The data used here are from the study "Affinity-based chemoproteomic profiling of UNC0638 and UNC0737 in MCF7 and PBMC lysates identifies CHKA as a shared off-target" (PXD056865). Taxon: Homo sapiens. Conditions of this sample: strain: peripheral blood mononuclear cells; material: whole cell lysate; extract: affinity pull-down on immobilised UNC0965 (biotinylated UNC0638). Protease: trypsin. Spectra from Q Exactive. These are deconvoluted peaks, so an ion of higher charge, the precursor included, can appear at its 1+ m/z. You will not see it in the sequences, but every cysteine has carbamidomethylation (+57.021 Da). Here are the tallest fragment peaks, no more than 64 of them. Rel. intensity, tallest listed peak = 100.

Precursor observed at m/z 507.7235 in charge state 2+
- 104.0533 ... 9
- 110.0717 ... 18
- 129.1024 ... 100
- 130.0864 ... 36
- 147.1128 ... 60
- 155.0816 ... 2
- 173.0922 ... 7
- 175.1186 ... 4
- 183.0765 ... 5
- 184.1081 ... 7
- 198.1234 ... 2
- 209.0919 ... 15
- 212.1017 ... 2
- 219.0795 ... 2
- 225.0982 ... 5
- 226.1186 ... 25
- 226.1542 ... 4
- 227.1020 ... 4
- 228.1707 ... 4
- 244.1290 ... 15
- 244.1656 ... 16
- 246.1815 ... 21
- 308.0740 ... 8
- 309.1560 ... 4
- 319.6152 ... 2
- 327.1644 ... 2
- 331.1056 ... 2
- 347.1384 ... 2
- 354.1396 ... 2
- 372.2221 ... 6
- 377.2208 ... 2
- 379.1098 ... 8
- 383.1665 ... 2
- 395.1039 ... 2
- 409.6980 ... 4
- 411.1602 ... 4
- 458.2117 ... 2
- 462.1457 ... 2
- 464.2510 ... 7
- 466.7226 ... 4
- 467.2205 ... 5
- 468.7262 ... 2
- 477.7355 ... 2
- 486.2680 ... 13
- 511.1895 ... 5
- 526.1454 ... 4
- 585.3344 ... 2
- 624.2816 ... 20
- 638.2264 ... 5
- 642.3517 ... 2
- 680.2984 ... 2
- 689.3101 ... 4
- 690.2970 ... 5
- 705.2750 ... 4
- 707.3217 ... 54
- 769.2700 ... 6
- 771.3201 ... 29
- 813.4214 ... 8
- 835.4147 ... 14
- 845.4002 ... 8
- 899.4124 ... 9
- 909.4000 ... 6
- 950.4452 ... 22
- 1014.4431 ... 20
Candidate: DKM(ox)CSMVK (confident)
Chemical formula: C39H71N11O14S3
Calculated mass: 1013.4344 Da
Precursor error: -1.9 ppm
Share of listed intensity explained: 68%
Source protein: Small ribosomal subunit protein eS1 (RPS3A, P61247)
Position in protein: 108-115
Taxon: Homo sapiens
Observed mass: 1013.432 Da
What each peak is:
y1-H2O: 129.1024
y1: 147.1128
y6-CH4SO: 707.3217
y1-NH3: 130.0864
y6: 771.3201
b2-H2O: 226.1186
y2: 246.1815
parent: 1014.4431
y5: 624.2816
b2: 244.1290
y7-CH4SO: 835.4147
imm. M: 104.0533
y7: 899.4124
int CSM: 379.1098
y4: 464.2510
b6: 769.2700
b5: 638.2264
y2-H2O: 228.1707
int M(ox)CSM: 526.1454
b2-NH3: 227.1020
y3: 377.2208
int M(ox)CS: 395.1039
b3-CH4SO: 327.1644
b5^2: 319.6152